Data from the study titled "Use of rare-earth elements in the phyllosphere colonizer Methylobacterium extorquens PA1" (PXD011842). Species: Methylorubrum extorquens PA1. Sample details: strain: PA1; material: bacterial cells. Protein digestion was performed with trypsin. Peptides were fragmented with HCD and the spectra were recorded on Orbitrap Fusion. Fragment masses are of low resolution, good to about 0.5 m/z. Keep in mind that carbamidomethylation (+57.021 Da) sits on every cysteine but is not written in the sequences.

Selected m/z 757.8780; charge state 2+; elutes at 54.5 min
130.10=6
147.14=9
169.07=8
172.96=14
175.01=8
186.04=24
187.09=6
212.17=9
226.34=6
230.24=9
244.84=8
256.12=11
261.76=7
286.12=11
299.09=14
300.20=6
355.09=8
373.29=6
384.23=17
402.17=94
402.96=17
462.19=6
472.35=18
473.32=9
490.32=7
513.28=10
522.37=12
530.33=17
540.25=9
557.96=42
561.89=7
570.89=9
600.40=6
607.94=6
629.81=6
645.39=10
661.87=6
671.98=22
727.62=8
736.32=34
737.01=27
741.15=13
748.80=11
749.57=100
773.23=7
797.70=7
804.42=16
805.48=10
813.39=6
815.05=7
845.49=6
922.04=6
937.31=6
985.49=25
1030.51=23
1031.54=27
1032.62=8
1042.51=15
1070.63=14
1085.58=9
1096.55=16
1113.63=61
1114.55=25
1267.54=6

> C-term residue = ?
K, that is, lysine.

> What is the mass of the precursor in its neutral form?
1513.741 Da, the result of (m/z minus 1.00728) times 2.

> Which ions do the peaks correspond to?
147.14: y1 +K
402.17: y4 +PGT
530.33: y6 +GA
645.39: y7 +D
522.37: y10++ +LRE
557.96: y11++ +A
671.98: y13++ +LD
172.96: b1 +[Carbamyl]-E
286.12: b2 +L
472.35: b4 +DA
741.15: b6 +LR
985.49: b8 +ED
1042.51: b9 +G
1113.63: b10 +A
1267.54: b12 +PG
130.10: y1-NH3
230.24: y2-H2O
373.29: a3
1096.55: b10-NH3 or y11-H2O
748.80: precursor-H2O++

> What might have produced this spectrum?
* [Carbamyl]-ELDALREDGAPGTK | 0.90

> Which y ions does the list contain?
y1, y4, y6, y7, y10, y11 and y13.

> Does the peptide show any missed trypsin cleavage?
Missed after R6; count 1.

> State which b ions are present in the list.
b1, b2, b4, b6, b8, b9, b10 and b12.